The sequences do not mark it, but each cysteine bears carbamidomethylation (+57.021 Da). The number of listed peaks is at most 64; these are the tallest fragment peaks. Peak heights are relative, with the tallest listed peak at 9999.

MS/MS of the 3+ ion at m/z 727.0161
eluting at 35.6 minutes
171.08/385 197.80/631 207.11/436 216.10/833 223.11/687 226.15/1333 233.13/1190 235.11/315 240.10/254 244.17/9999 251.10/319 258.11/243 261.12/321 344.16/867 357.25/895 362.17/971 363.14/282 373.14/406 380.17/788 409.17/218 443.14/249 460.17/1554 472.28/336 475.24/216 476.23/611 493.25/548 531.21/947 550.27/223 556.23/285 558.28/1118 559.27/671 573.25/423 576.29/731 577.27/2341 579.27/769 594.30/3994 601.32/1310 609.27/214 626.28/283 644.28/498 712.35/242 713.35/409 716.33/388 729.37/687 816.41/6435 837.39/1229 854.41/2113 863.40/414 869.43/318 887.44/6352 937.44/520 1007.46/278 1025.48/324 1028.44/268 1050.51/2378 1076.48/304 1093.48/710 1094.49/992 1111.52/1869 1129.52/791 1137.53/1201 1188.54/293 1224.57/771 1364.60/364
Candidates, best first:
- QNHLTPYTSSYASQEDIPK (confidence 99%)
Modified residues: none; Elemental formula: C95H143N25O34; Intensity explained: 81%; Bond coverage: 14 of 18; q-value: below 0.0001; Measured neutral mass: 2178.026 Da
Assigned peaks:
171.08/385(unassigned) 197.80/631(unassigned) 207.11/436(internal YA-CO) 216.10/833(internal SQ) 223.11/687(internal SY-CO) 226.15/1333(y2-H2O) 233.13/1190(internal PY-CO) 235.11/315(internal YA) 240.10/254(internal QE-H2O) 244.17/9999(y2) 251.10/319(internal SY) 258.11/243(internal QE) 261.12/321(internal PY) 344.16/867(unassigned) 357.25/895(y3) 362.17/971(unassigned) 363.14/282(b3-NH3) 373.14/406(internal QED) 380.17/788(b3) 409.17/218(internal SSYA) 443.14/249(unassigned) 460.17/1554(internal SQED) 472.28/336(y4) 475.24/216(b4-H2O) 476.23/611(b4-NH3) 493.25/548(b4) 531.21/947(unassigned) 550.27/223(unassigned) 556.23/285(unassigned) 558.28/1118(unassigned) 559.27/671(unassigned) 573.25/423(unassigned) 576.29/731(b5-H2O) 577.27/2341(b5-NH3) 579.27/769(unassigned) 594.30/3994(b5) 601.32/1310(y5) 609.27/214(unassigned) 626.28/283(unassigned) 644.28/498(unassigned) 712.35/242(y6-NH3) 713.35/409(unassigned) 716.33/388(unassigned) 729.37/687(y6) 816.41/6435(y7) 837.39/1229(b7-NH3) 854.41/2113(b7) 863.40/414(unassigned) 869.43/318(y8-H2O) 887.44/6352(y8) 937.44/520(b8-H2O) 1007.46/278(unassigned) 1025.48/324(b9-NH3) 1028.44/268(unassigned) 1050.51/2378(y9) 1076.48/304(unassigned) 1093.48/710(unassigned) 1094.49/992(unassigned) 1111.52/1869(b10-H2O) 1129.52/791(b10) 1137.53/1201(y10) 1188.54/293(unassigned) 1224.57/771(y11) 1364.60/364(unassigned)

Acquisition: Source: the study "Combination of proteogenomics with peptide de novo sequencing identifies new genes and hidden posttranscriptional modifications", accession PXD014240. The sample was obtained from Sordaria macrospora. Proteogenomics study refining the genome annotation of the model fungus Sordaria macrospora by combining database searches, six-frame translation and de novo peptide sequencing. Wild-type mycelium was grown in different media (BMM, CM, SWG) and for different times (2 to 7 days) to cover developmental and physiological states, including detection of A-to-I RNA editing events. Protease used: trypsin.